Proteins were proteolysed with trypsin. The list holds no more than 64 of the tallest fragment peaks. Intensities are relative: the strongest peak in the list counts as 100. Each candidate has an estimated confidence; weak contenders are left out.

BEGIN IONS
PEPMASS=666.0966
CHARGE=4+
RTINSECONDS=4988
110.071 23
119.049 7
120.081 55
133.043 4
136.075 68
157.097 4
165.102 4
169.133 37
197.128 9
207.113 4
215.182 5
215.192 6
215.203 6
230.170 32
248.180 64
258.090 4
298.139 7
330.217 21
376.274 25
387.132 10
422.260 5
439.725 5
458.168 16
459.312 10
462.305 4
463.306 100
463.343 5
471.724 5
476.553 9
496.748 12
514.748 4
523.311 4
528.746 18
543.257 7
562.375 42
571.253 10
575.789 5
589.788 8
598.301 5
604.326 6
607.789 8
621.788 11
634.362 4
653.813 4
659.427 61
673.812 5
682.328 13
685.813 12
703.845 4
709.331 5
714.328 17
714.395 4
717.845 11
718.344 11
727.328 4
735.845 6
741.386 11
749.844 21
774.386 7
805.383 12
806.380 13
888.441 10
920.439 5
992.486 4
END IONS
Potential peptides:
1) [TMT6plex]-M[Oxidation]YQHHNWQGALLDYPVSK[TMT6plex], 99%
Mods: a TMT 6/10/11-plex tag on the N-terminus, oxidation on M1 and a TMT 6/10/11-plex tag on K18 | Theoretical neutral mass: 2660.3575 Da | Error: -0.1 ppm | Explained intensity: 60% | Neutral mass: 2660.357 Da
Fragment matches: 110.071 imm H, 136.075 imm Y, 169.133 PV-CO internal, 197.128 PV internal, 230.170 whole tag, 330.217 y4++, 376.274 y1, 463.306 y2, 471.724 b5++, 476.553 b9+++, 528.746 b6++, 562.375 y3, 604.326 b3-CH4SO, 621.788 b7++, 659.427 y4, 685.813 b8++, 714.328 b9++, 741.386 b4-CH4SO, 749.844 b10++, 805.383 b4, 806.380 b11++, 920.439 b13++, 992.486 b6-CH4SO